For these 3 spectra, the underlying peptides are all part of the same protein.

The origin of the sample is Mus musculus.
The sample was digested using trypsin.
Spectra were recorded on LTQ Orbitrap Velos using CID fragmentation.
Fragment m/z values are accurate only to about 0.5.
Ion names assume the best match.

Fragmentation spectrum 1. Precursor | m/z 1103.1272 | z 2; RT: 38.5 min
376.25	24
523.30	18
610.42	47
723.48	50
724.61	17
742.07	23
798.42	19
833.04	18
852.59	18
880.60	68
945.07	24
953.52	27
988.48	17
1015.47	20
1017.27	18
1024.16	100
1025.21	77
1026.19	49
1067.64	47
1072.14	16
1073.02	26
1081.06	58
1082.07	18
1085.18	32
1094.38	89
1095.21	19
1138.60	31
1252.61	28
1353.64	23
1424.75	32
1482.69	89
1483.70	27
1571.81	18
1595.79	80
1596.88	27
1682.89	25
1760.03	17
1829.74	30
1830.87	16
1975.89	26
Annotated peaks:
376.25 y1+
523.30 y2+
610.42 y3+
723.48 y4+
852.59 y5+
953.52 y6+
1067.64 y7+
1424.75 y8+
1571.81 y9+
1760.03 y11+
880.60 y11++
945.07 y12++
1138.60 b6+
1252.61 b7+
1353.64 b8+
1482.69 b9+
742.07 b9++
1595.79 b10+
798.42 b10++
1682.89 b11+
833.04 b11-H2O++
1094.38 precursor-H2O++
724.61 y4+ iso1
1483.70 b9+ iso1
1596.88 b10+ iso1
Top candidate: (tmt)-SESTFK(tmt)NTEISFK(tmt) (99%)

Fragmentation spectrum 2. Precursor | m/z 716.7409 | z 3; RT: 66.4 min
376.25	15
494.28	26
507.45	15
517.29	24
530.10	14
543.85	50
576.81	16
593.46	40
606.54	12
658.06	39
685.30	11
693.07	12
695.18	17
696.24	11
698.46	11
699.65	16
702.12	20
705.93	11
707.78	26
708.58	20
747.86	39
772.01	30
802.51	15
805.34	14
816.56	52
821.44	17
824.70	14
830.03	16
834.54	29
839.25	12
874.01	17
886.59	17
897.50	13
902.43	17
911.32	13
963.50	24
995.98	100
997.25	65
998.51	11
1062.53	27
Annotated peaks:
376.25 y1+
507.45 y2+
834.54 y4+
963.50 y5+
1062.53 y6+
816.56 y9++
874.01 y10++
902.43 y11++
517.29 b3+
494.28 b5++
543.85 b6++
593.46 b7++
658.06 b8++
772.01 b9++
821.44 b10++
Top candidate: (tmt)-DGDK(tmt)LVVEC(nem)VMK(tmt) (99%)

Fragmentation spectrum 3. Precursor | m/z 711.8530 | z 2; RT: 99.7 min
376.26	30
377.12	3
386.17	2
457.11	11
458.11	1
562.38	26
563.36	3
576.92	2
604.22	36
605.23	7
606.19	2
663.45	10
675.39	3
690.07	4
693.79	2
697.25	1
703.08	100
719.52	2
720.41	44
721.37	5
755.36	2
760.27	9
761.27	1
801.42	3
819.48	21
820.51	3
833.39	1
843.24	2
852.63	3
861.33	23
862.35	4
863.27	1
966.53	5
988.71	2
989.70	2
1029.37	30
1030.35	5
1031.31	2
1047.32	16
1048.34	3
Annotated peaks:
376.26 y1+
562.38 y2+
663.45 y3+
720.41 y4+
819.48 y5+
966.53 y6+
386.17 b2+
457.11 b3+
604.22 b4+
760.27 b6+
861.33 b7+
1047.32 b8+
801.42 y5-H2O+
1029.37 b8-H2O+
703.08 precursor-H2O++
377.12 y1+ iso1
458.11 b3+ iso1
563.36 y2+ iso1
605.23 b4+ iso1
721.37 y4+ iso1
761.27 b6+ iso1
820.51 y5+ iso1
862.35 b7+ iso1
1030.35 b8-H2O+ iso1
1048.34 b8+ iso1
Top candidate: (ac)-C(nem)DAFVGTWK(tmt) (99%)

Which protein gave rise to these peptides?
Fatty acid-binding protein, adipocyte (Fabp4, P04117).

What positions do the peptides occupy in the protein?
CDAFVGTWK (2-10), SESTFKNTEISFK (54-66), DGDKLVVECVMK (110-121).

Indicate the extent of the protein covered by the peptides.
Coverage by residue: 34 of 132 (26%).